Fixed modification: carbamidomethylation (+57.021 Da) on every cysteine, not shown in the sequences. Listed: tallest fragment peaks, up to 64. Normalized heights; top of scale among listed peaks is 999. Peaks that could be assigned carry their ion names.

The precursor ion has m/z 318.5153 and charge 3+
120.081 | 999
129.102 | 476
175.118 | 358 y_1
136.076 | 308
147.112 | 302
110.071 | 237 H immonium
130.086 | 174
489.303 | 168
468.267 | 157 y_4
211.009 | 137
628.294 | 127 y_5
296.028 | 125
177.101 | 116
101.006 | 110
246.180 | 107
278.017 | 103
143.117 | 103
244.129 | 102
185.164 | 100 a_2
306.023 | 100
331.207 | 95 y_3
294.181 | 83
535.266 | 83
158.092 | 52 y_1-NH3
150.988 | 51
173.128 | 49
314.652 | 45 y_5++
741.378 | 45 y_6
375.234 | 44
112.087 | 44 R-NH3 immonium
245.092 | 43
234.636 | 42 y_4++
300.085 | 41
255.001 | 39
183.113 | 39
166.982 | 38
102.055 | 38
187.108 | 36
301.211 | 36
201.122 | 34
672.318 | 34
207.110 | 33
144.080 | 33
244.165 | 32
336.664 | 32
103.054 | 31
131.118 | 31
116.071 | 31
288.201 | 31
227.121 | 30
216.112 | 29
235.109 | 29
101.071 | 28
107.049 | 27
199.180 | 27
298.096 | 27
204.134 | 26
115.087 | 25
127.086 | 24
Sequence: VILCHGVR - 99%
Modified residues: only the fixed ones
Elemental formula: C41H72N14O10S
Measured neutral mass: 952.524 Da
Order not shown by the fragments: V1-I2, G6-V7

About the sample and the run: The peptides result from digestion with trypsin. Instrument = Q Exactive HF; fragmentation = HCD.